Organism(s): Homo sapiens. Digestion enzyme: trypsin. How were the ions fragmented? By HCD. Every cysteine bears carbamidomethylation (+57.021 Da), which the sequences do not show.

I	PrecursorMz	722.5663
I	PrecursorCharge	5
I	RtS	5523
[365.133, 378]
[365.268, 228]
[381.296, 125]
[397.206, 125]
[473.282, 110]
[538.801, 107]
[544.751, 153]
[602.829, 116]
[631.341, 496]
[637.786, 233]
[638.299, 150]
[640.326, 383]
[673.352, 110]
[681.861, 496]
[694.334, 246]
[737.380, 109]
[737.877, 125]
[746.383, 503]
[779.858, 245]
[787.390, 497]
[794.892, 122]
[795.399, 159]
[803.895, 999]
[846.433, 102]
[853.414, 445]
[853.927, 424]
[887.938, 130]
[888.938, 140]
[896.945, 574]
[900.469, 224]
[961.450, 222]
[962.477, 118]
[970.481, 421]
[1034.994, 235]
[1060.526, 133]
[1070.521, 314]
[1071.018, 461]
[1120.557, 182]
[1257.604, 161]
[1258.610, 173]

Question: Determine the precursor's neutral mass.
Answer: Neutral mass = 5 × (m/z − 1.00728) = 3607.795 Da.

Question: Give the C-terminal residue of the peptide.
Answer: Arginine, symbol R.

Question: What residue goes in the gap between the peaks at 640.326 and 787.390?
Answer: Observed 147.064, residue mass 147.068, matched to phenylalanine (F).

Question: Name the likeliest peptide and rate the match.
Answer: KDPEGLFLQDNIVAEFSVDETGQMSATAKGRVR (99%)

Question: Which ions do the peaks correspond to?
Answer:
y9++: 473.282
y10++: 538.801
y11++: 602.829
y12++: 631.341
y13++: 681.861
y14++: 746.383
y15++: 803.895
y17++: 896.945
y18++: 970.481
y19++: 1034.994
y20++: 1070.521
b6: 640.326
b7: 787.390
b8: 900.469
b11: 1257.604
y13-NH3++: 673.352
y14-H2O++: 737.380
y14-NH3++: 737.877
y15-H2O++: 794.892
y17-H2O++: 887.938
internal-PEGL: 397.206
y15-H2O++ 13C: 795.399
y20++ 13C: 1071.018
b11 13C: 1258.610

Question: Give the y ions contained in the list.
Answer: y9, y10, y11, y12, y13, y14, y15, y17, y18, y19 and y20.

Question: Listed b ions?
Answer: b6, b7, b8 and b11.

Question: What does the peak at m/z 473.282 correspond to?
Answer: For m/z 473.282, the assignment is y9++: the last 9 residues (SATAKGRVR), charge 2+.

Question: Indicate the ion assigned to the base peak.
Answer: mz=803.895; ion=y15++; description=the last 15 residues (DETGQMSATAKGRVR), charge 2+